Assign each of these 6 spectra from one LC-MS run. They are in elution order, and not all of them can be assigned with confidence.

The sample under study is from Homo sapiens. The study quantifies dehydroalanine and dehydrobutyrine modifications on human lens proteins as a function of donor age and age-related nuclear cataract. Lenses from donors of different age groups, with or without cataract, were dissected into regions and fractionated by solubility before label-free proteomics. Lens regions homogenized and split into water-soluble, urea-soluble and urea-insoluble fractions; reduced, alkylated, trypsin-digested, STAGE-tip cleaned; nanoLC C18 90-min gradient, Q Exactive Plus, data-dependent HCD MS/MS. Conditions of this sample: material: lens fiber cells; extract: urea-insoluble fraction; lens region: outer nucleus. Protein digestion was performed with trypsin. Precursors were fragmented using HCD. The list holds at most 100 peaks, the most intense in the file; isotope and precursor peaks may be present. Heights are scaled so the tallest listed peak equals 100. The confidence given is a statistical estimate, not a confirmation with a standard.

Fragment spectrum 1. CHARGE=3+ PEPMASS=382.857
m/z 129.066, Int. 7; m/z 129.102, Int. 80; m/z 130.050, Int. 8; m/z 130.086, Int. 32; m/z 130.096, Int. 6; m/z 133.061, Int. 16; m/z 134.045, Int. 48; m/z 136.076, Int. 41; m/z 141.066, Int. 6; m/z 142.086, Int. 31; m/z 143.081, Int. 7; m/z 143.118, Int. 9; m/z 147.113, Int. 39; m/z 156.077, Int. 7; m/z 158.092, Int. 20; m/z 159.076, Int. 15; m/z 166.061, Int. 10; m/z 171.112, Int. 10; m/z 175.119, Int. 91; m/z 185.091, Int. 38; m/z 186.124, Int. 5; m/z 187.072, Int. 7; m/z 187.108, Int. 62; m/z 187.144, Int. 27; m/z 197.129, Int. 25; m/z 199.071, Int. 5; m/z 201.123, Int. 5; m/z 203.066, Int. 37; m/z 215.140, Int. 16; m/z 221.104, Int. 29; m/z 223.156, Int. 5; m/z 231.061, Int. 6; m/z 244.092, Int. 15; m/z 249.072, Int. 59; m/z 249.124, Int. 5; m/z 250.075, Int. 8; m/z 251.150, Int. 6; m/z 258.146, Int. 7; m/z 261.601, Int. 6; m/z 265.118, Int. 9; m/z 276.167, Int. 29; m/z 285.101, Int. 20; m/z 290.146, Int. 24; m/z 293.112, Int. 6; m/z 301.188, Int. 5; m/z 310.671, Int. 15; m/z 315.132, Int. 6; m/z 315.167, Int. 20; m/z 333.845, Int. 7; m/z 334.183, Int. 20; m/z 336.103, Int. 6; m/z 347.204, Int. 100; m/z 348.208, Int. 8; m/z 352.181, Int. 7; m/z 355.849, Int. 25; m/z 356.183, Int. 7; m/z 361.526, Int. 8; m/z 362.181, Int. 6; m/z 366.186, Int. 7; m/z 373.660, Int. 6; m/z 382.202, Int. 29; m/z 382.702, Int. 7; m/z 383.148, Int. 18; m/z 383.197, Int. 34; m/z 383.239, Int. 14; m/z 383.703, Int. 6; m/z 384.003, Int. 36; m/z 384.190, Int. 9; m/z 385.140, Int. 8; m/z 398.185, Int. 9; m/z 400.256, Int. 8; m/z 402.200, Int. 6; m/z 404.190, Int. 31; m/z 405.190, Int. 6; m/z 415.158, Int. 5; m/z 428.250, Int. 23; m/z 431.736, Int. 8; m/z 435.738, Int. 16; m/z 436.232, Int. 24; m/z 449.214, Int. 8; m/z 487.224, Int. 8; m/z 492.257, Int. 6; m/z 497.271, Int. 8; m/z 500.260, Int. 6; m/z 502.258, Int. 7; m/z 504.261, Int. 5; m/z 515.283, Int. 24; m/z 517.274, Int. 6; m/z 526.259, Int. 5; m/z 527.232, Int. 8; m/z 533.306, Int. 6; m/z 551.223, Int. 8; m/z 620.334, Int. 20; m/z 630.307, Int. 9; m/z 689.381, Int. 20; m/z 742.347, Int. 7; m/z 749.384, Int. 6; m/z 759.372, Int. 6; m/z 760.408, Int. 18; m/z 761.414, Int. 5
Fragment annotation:
y1-NH3: 158.092
y1: 175.119
b2-CH4SO: 221.104
y4-H2O²⁺: 258.146
y2: 276.167
b2: 285.101
y5²⁺: 310.671
y8³⁺: 333.845
y3: 347.204
y3 isotope: 348.208
precursor-CH4SO³⁺: 361.526
y6-H2O²⁺: 366.186
b3: 398.185
y7²⁺: 431.736
y8²⁺: 500.260
b4: 527.232
y4: 533.306
y5: 620.334
y6: 749.384
Candidates, best first:
* M(+15.99)HLESK(+58.01)ATR (confidence 0.70)
* MH(+15.99)LESK(+58.01)ATR (confidence 0.05)
The peaks do not settle the modification site.

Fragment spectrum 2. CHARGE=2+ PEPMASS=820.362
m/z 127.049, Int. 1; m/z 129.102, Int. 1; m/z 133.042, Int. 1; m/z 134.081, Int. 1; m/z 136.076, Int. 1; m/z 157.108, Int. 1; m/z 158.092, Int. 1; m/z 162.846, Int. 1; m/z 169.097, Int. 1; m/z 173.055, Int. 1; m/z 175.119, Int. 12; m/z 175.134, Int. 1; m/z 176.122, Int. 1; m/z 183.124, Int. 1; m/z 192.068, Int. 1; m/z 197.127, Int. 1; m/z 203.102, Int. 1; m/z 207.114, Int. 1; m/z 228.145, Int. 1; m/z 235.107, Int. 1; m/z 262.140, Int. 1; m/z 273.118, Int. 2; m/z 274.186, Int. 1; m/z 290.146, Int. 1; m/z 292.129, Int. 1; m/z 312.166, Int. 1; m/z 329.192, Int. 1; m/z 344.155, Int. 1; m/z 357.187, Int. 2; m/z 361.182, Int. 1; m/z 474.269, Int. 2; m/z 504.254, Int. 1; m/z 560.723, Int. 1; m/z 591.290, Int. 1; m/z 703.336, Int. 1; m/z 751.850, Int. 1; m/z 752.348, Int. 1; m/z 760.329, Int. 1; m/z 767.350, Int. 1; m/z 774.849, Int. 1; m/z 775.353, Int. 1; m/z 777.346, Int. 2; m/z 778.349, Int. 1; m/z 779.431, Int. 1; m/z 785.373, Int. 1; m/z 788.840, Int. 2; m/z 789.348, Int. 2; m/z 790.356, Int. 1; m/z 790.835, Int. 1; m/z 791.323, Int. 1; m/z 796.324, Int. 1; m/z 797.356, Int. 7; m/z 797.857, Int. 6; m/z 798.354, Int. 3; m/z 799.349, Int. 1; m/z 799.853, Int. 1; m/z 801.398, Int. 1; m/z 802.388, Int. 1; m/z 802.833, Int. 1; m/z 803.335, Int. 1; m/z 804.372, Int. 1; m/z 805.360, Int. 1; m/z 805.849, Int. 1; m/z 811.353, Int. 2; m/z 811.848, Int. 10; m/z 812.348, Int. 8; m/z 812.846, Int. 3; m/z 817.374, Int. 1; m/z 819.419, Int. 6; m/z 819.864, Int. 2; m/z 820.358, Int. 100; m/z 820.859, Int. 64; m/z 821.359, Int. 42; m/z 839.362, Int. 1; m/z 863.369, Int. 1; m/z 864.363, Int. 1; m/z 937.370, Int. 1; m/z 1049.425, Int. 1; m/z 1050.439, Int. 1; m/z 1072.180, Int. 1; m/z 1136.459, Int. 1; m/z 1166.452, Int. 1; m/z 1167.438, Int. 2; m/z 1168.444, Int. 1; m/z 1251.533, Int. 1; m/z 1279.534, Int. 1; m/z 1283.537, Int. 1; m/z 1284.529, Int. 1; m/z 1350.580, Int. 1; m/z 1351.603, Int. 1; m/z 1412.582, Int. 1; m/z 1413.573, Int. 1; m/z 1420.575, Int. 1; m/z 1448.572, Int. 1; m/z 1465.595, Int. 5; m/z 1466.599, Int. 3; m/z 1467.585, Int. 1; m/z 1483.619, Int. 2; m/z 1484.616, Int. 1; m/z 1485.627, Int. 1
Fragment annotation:
immonium C(cam): 133.042
y1-H2O: 157.108
y1-NH3: 158.092
y1: 175.119
y1 isotope: 176.122
internal FS-CO: 207.114
b2: 228.145
internal FS: 235.107
y2-NH3: 273.118
y2: 290.146
internal FSG: 292.129
a3: 329.192
y3-NH3: 344.155
b3: 357.187
y3: 361.182
y4: 474.269
b4: 504.254
b5: 591.290
y6: 703.336
b7-NH3: 760.329
b7: 777.346
b7 isotope: 778.349
precursor-H2O²⁺: 811.353
precursor-NH3²⁺: 811.848
precursor-NH3²⁺ isotope: 812.348
precursor-NH3²⁺ 2nd isotope: 812.846
precursor²⁺: 820.358
precursor²⁺ isotope: 820.859
precursor²⁺ 2nd isotope: 821.359
y7: 863.369
b8: 937.370
y9: 1049.425
y10: 1136.459
b10: 1166.452
a11: 1251.533
b11: 1279.534
y11: 1283.537
y11 isotope: 1284.529
b12: 1350.580
y12: 1412.582
b13-NH3: 1448.572
b13: 1465.595
b13 isotope: 1466.599
y13: 1483.619
y13 isotope: 1484.616
y13 2nd isotope: 1485.627
Candidates, best first:
* RAEFSGEC(+57.02)S(+27.99)NLADR (confidence 0.90)

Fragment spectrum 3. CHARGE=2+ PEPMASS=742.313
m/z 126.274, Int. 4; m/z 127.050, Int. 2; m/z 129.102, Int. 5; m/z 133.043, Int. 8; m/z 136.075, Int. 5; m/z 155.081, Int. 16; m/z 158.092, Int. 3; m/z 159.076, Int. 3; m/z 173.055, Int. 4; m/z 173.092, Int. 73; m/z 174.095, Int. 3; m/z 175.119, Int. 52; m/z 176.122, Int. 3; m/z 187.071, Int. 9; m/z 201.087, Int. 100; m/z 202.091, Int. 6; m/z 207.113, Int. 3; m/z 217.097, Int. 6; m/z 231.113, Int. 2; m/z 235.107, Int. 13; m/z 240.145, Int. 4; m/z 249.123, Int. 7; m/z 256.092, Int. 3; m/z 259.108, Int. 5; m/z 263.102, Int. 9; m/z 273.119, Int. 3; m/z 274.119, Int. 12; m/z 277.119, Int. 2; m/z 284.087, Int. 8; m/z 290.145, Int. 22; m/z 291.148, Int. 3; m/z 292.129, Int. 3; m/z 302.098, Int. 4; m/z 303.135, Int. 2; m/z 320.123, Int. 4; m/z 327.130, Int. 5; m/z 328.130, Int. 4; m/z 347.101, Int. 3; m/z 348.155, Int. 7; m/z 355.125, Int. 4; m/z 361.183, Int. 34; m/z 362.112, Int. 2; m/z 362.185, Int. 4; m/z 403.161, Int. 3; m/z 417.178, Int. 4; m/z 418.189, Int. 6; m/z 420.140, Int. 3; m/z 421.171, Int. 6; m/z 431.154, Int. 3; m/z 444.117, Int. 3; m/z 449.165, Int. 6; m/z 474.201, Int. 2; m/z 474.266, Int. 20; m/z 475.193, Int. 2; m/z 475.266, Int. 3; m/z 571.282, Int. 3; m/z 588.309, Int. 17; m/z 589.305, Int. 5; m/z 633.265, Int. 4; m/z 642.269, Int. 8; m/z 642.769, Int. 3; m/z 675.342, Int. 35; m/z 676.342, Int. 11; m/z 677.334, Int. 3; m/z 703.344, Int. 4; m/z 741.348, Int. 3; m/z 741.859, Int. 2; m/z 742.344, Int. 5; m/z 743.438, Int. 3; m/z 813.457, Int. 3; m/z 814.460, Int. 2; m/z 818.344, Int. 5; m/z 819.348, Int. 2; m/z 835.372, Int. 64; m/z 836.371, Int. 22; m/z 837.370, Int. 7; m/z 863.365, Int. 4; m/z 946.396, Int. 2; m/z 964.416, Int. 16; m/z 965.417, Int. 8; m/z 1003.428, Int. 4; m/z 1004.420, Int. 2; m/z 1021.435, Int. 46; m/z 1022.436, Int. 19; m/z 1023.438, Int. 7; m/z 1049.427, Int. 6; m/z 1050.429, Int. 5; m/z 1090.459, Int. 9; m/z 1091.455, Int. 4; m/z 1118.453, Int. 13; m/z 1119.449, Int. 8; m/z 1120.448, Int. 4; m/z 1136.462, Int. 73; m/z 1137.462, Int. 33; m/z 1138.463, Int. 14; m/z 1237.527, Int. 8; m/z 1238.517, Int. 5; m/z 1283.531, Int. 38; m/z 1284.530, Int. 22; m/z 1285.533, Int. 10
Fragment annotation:
immonium C(cam): 133.043
y1-NH3: 158.092
internal GE-CO: 159.076
internal S(+27.99)G: 173.055
a2: 173.092
a2 isotope: 174.095
y1: 175.119
y1 isotope: 176.122
internal GE: 187.071
b2: 201.087
b2 isotope: 202.091
internal FS(+27.99)-CO: 235.107
internal EF-CO: 249.123
internal EF-H2O: 259.108
internal FS(+27.99): 263.102
y2-NH3: 273.119
internal EF: 277.119
internal S(+27.99)GE-H2O: 284.087
y2: 290.145
y2 isotope: 291.148
internal S(+27.99)GE: 302.098
internal FS(+27.99)G: 320.123
internal GEC(+57.02): 347.101
b3: 348.155
y3: 361.183
internal C(+57.02)SN: 362.112
y3 isotope: 362.185
y7²⁺: 418.189
internal EFS(+27.99)G: 449.165
y8-NH3²⁺: 474.201
y4: 474.266
internal C(+57.02)SNL: 475.193
y4 isotope: 475.266
y5-NH3: 571.282
y5: 588.309
y11-H2O²⁺: 633.265
y11²⁺: 642.269
y11²⁺ isotope: 642.769
y6: 675.342
y6 isotope: 676.342
y7-NH3: 818.344
y7-NH3 isotope: 819.348
y7: 835.372
y7 isotope: 836.371
y7 2nd isotope: 837.370
y8-H2O: 946.396
y8: 964.416
y8 isotope: 965.417
y9-H2O: 1003.428
y9: 1021.435
y9 isotope: 1022.436
y9 2nd isotope: 1023.438
y10-H2O: 1118.453
y10-H2O isotope: 1119.449
y10-H2O 2nd isotope: 1120.448
y10: 1136.462
y10 isotope: 1137.462
y10 2nd isotope: 1138.463
y11: 1283.531
y11 isotope: 1284.530
y11 2nd isotope: 1285.533
Candidates, best first:
* AEFS(+27.99)GEC(+57.02)SNLADR (confidence 0.90)

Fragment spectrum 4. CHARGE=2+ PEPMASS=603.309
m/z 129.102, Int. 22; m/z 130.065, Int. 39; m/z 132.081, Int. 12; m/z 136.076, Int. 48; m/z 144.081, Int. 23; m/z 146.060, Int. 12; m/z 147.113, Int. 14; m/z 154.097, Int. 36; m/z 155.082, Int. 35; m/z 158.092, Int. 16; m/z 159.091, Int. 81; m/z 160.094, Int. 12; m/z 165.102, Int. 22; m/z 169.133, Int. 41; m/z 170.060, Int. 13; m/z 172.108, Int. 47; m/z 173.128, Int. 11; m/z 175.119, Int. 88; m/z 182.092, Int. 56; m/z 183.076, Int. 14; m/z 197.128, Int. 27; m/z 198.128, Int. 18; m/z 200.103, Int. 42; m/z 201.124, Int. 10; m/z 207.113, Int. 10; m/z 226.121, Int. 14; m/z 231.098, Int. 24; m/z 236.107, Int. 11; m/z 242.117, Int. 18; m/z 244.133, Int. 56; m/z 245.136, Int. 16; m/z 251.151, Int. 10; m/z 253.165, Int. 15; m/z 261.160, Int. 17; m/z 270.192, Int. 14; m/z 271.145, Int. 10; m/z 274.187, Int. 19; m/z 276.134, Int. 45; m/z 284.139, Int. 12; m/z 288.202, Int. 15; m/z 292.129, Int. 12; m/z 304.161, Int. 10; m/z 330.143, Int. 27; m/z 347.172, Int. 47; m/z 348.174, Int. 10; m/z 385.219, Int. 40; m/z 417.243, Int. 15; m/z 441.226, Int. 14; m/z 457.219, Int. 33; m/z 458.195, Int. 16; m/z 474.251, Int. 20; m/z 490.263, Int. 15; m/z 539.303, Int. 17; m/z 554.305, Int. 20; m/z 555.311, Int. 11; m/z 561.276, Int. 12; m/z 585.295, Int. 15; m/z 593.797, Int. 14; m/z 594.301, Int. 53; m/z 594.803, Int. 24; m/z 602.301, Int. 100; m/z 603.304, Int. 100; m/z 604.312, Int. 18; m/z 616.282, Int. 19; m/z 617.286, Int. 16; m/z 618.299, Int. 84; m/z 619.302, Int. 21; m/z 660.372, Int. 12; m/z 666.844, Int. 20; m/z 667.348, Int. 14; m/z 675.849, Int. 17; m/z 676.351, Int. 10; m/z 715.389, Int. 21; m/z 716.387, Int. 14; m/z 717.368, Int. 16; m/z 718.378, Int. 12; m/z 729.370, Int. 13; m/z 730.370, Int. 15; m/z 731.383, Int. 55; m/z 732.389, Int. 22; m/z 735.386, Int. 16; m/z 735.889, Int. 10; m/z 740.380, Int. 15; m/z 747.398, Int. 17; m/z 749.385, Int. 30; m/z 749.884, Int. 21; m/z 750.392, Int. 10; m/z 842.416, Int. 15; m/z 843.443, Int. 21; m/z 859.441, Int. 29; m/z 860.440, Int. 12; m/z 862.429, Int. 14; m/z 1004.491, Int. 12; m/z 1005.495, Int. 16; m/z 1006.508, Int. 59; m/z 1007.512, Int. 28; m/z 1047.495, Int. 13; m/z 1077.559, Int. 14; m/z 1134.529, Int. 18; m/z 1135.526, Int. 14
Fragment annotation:
y1-NH3: 158.092
immonium W: 159.091
immonium W isotope: 160.094
a2: 172.108
y1: 175.119
b2-H2O: 182.092
b2-NH3: 183.076
b2: 200.103
b3-NH3: 330.143
b3: 347.172
b3 isotope: 348.174
b4-H2O: 457.219
y3: 474.251
y4: 561.276
precursor-H2O²⁺: 594.301
precursor-H2O²⁺ isotope: 594.803
precursor²⁺: 603.304
y5: 618.299
y5 isotope: 619.302
y6: 731.383
y6 isotope: 732.389
y7-NH3: 842.416
y7: 859.441
y7 isotope: 860.440
y8: 1006.508
y8 isotope: 1007.512
Candidates, best first:
* QAFQIGSP(+15.99)WR (confidence 0.40)
* QAFQIGSPW(+15.99)R (confidence 0.35)
The peaks do not settle the modification site.

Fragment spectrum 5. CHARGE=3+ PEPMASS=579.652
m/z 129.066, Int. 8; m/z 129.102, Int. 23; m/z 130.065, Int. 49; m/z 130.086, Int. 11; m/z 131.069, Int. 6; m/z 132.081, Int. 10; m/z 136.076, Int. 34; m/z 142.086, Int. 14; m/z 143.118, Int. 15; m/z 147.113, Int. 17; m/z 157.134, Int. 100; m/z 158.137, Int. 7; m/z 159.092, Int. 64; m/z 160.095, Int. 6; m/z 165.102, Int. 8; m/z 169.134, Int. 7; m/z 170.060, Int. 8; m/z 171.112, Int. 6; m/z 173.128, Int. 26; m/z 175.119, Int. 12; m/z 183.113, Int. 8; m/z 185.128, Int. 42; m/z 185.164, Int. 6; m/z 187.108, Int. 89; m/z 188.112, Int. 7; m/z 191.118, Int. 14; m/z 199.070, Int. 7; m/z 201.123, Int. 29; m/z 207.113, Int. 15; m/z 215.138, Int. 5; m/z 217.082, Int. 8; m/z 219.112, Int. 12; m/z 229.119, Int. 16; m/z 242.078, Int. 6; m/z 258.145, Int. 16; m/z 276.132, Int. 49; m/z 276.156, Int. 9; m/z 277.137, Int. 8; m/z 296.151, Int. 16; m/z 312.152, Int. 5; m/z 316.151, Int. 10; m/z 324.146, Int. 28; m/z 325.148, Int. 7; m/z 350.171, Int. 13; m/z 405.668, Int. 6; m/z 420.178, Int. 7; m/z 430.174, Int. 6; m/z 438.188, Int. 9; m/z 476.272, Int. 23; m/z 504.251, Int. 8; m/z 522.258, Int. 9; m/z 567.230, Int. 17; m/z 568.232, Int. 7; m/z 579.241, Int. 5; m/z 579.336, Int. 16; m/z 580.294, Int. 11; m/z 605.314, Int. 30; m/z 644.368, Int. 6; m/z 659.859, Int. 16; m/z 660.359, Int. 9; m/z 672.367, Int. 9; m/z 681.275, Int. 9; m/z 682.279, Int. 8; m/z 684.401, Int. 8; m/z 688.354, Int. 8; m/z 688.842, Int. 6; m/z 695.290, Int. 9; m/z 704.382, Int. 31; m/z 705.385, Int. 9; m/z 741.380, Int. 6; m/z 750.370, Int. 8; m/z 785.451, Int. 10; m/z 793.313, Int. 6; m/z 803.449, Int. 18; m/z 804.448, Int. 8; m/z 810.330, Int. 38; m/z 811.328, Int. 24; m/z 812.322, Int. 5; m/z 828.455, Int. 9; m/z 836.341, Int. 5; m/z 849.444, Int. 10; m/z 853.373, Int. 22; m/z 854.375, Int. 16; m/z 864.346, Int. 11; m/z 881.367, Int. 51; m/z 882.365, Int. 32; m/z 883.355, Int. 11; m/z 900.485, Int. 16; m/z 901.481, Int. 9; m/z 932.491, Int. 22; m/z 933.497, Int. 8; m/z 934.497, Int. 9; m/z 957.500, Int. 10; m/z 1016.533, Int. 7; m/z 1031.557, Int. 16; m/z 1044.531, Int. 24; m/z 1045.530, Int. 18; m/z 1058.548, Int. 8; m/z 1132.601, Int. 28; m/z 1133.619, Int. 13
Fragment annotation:
y1-H2O: 129.102
y1-NH3: 130.086
immonium Y: 136.076
y1: 147.113
a2: 157.134
a2 isotope: 158.137
b2: 185.128
y2-H2O: 258.145
y2: 276.156
internal VES: 316.151
y4: 476.272
internal AYK(+58.01)T: 522.258
y5: 605.314
y11²⁺: 659.859
y11²⁺ isotope: 660.359
y6: 704.382
y6 isotope: 705.385
y12²⁺: 741.380
y7-H2O: 785.451
y7: 803.449
y7 isotope: 804.448
y8: 932.491
y8 isotope: 933.497
b8: 934.497
b9-NH3: 1016.533
y9: 1031.557
y10: 1132.601
Candidates, best first:
* ALAYK(+58.01)TVEVVESIEK (confidence 0.75)

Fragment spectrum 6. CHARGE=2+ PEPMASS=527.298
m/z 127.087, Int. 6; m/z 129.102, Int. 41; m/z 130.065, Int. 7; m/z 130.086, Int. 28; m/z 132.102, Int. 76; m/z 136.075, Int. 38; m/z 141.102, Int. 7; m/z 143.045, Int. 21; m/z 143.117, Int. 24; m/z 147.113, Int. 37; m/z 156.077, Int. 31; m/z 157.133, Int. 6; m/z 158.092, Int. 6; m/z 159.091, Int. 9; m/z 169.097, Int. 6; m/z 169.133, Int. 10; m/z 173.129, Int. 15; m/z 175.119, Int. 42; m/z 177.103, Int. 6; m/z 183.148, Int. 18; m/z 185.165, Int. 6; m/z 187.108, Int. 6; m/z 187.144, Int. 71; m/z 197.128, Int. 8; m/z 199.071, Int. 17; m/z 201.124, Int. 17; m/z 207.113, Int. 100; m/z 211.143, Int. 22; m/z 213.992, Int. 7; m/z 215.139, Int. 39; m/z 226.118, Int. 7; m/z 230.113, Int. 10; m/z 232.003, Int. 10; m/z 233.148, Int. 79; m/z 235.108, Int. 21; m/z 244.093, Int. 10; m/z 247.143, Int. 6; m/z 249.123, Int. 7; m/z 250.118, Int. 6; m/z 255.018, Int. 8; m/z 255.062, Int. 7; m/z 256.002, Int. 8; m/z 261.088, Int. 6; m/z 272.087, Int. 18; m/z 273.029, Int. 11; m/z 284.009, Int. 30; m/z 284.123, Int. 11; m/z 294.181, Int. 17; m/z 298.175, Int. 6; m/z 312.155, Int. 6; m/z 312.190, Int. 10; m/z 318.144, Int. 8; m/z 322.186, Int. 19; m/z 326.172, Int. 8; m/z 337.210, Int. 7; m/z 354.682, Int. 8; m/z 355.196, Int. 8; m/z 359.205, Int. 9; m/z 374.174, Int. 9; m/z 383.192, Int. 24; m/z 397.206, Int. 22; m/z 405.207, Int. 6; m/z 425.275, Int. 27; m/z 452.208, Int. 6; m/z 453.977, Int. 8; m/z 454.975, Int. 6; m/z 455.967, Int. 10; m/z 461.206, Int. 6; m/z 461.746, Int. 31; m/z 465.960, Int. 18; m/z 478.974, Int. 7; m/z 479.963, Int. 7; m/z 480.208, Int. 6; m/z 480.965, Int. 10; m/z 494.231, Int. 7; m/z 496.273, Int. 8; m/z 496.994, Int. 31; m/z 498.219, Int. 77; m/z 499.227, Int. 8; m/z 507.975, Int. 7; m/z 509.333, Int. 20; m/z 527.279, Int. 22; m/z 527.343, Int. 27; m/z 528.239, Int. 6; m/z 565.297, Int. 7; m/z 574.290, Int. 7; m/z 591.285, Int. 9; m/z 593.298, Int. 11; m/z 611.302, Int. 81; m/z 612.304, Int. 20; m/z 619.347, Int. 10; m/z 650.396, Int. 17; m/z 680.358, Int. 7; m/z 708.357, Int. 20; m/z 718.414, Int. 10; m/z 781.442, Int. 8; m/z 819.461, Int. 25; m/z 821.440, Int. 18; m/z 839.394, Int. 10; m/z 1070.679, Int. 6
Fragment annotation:
y1: 132.102
a2: 183.148
b2: 211.143
y2-H2O: 215.139
y2: 233.148
internal PAD: 284.123
internal PLT-H2O: 294.181
internal VDP: 312.155
internal PLT: 312.190
internal DPL: 326.172
internal PADV: 383.192
b4: 397.206
y4-H2O: 425.275
b5: 496.273
internal PADVD: 498.219
internal PADVD isotope: 499.227
b6-H2O: 593.298
b6: 611.302
b6 isotope: 612.304
a7: 680.358
b7: 708.357
b8: 821.440
Candidates, best first:
* IPADVDPLTI (confidence 0.99)